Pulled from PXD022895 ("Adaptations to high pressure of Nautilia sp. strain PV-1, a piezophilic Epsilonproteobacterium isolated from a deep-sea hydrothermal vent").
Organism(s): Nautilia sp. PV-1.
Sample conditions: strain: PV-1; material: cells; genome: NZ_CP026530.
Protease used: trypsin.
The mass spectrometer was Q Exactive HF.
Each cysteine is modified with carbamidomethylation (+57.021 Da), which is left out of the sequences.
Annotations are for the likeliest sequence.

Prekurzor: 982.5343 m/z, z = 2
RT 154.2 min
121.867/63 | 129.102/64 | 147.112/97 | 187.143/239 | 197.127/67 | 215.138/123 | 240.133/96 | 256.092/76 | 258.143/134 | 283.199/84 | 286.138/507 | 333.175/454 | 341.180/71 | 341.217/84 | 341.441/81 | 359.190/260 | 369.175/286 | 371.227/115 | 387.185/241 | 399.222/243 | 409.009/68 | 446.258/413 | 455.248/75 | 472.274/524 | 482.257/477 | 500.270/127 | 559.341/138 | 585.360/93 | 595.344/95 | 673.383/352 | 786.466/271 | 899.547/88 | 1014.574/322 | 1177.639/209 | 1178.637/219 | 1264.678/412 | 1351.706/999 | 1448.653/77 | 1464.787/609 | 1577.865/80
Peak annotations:
y(1)-18: 129.102
y(1): 147.112
a(2): 187.143
b(2)-18: 197.127
b(2): 215.138
y(2)-18: 258.143
internal DGI: 286.138
y(3): 333.175
internal ILN: 341.217
a(4): 359.190
b(4)-18: 369.175
internal GIIS: 371.227
b(4): 387.185
internal DGII: 399.222
y(4): 446.258
a(5): 472.274
b(5)-18: 482.257
b(5): 500.270
y(5): 559.341
b(6)-18: 595.344
y(6): 673.383
y(7): 786.466
y(8): 899.547
y(9): 1014.574
y(10): 1177.639
y(10) M+1: 1178.637
y(11): 1264.678
y(12): 1351.706
y(13): 1464.787
y(14): 1577.865
Call: LTDGIISSYDILNILGEK
Match confidence: almost certain
PTMs: none; Formula: C88H146N20O30; Bonds covered: 14 of 17; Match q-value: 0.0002; From protein: DNA-directed RNA polymerase subunit beta' (rpoC, B9L7J7); Position in protein: 1334-1351